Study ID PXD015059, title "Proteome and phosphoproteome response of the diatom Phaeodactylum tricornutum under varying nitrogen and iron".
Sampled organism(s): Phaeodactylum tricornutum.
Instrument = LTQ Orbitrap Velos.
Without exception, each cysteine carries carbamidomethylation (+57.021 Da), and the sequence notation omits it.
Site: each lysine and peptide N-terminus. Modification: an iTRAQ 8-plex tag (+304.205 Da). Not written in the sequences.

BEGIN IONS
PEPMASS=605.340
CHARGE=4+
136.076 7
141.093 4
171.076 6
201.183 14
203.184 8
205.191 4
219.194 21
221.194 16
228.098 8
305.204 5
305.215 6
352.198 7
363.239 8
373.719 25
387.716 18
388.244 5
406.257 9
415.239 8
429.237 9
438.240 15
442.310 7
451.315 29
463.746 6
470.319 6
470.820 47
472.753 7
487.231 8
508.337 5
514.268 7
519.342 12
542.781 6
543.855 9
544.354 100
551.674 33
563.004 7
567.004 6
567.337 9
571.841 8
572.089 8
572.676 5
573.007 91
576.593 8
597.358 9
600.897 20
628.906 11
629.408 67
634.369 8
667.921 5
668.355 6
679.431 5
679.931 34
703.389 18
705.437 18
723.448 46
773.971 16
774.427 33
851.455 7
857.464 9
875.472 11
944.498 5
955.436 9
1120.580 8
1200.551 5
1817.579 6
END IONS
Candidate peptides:
1. TLDS(ph)ATSTGIFGKK (99%)
Explained intensity: 50% | Backbone bonds with an ion: 12 of 13 | Order not shown by the fragments: S4-A5
Identified fragments:
mz,ion
305.215,intact tag
363.239,y4(3+)
406.257,b1
442.310,y2(2+)
451.315,y1
470.820,y3(2+)
519.342,b2
544.354,y4(2+)
600.897,y5(2+)
629.408,y6(2+)
634.369,b3
679.931,y7(2+)
703.389,b4-H3PO4
723.448,y8(2+)
773.971,y9(2+)
774.427,b5-H3PO4
875.472,b6-H3PO4
955.436,b6-H2O
1120.580,b9-H3PO4